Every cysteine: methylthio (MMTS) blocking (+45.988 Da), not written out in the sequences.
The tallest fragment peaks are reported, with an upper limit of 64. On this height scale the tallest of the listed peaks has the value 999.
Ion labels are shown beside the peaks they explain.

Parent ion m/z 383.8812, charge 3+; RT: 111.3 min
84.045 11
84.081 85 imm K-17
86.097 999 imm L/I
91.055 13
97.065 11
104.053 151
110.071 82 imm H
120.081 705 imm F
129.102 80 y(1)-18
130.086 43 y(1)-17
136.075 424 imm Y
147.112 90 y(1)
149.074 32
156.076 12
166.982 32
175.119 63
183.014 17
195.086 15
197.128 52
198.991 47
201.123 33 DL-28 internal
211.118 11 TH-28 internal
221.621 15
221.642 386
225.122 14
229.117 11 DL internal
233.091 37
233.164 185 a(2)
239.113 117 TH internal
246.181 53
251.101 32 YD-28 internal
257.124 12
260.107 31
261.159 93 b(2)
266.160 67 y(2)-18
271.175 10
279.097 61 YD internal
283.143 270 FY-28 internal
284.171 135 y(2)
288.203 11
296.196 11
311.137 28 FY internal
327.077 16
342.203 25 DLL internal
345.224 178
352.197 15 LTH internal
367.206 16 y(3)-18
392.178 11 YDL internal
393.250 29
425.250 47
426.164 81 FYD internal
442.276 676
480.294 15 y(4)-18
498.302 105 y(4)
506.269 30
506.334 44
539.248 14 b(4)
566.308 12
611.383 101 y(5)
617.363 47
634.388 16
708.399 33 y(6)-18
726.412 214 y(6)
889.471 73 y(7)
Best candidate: IFYDLLTHK
Confidence: 99%
Alternative assignments: none found
PTMs: none; Elemental formula: C56H84N12O14; Theoretical neutral mass: 1148.6230 Da; Share of listed intensity explained: 67%; Cleavages seen: 6 of 8; Protein match: Rho-GTPase-activating protein RGD2 (RGD2, P43556); Location: 692-700; Species: Saccharomyces cerevisiae; Observed mass: 1148.622 Da

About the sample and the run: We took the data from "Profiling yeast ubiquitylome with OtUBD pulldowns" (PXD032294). The sample is from Saccharomyces cerevisiae. Sample conditions: material: whole cell lysate, affinity pulldown eluate; medium: YPD; time: mid-exponential phase. The protein sample was treated with trypsin for digestion. The mass spectrometer was Q Exactive.